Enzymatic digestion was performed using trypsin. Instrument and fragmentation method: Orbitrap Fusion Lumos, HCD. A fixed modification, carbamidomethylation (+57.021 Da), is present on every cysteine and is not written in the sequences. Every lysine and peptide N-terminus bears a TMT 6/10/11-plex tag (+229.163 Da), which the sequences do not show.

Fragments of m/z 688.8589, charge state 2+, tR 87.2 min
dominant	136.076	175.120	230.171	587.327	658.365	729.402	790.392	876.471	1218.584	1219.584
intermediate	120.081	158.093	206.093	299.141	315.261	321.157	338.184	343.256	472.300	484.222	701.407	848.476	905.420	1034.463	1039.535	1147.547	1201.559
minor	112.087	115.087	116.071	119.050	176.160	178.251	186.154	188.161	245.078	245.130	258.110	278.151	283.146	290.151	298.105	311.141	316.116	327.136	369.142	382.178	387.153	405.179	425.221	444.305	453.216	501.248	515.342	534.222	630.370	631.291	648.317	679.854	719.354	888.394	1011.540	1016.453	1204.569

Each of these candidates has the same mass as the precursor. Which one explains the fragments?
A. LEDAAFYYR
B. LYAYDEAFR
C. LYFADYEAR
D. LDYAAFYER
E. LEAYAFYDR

Selected: A, LEDAAFYYR. b and y ions with a match: 16 for A, 3 for B, 3 for C, 3 for D and 7 for E.

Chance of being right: 99%
Peak labels: {"b5+": 729.402, "y6+": 790.392, "imm. Y": 136.076, "b3+": 587.327, "intact tag": 230.171, "b6+": 876.471, "b4+": 658.365, "y1+": 175.120, "imm. F": 120.081, "y2-NH3+": 321.157, "y8+": 1034.463, "y7+": 905.420, "a6+": 848.476, "b1+": 343.256, "a1+": 315.261, "internal YY-CO": 299.141, "b7+": 1039.535, "b2+": 472.300, "a5+": 701.407, "y3-NH3+": 484.222, "y1-NH3+": 158.093, "y2+": 338.184, "y5+": 719.354, "internal AAF": 290.151, "y3+": 501.248, "a7+": 1011.540, "internal FY-CO": 283.146, "internal EDA": 316.116, "internal EDAA": 387.153, "internal DAA": 258.110, "y4+": 648.317, "internal YY": 327.136, "a2+": 444.305, "y4-NH3+": 631.291, "internal FY": 311.141, "internal EDA-H2O": 298.105, "y7-NH3+": 888.394, "a4+": 630.370, "internal ED": 245.078, "imm. R-NH3": 112.087, "internal DAAF": 405.179, "y7++": 453.216, "y8-H2O+": 1016.453, "internal AFY": 382.178, "precursor-H2O++": 679.854}